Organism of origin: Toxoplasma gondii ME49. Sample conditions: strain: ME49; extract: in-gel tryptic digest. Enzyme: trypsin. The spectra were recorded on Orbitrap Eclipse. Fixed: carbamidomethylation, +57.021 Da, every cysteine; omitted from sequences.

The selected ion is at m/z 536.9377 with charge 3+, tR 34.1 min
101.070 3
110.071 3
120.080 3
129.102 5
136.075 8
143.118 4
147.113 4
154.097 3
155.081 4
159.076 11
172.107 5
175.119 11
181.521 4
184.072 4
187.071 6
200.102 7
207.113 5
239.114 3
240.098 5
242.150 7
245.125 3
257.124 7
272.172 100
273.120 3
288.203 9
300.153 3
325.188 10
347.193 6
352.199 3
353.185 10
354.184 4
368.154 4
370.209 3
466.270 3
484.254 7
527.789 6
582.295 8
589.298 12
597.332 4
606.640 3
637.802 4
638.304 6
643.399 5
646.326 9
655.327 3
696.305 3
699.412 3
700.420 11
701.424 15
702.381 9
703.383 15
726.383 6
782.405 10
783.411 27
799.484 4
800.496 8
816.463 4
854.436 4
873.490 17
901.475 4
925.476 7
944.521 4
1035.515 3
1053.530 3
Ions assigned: 101.070 immonium Q, 110.071 immonium H, 129.102 y1-H2O, 147.113 y1, 159.076 a2, 187.071 b2, 300.153 b3, 347.193 y3, 484.254 y4, 582.295 y10-H2O++, 597.332 y5, 646.326 y11-H2O++, 655.327 y11++, 726.383 y6, 854.436 y7, 925.476 y8, 1035.515 y9-H2O, 1053.530 y9
Candidate peptides:
* DALQQQAQELHAEK (99%)
Formula: C67H109N21O25
Monoisotopic mass: 1607.7903 Da
Precursor mass error: +0.6 ppm
Explained intensity: 19%
Protein: Uncharacterized protein (TGME49_258970, S8F418)
Residues: 2468-2481
Measured neutral mass: 1607.791 Da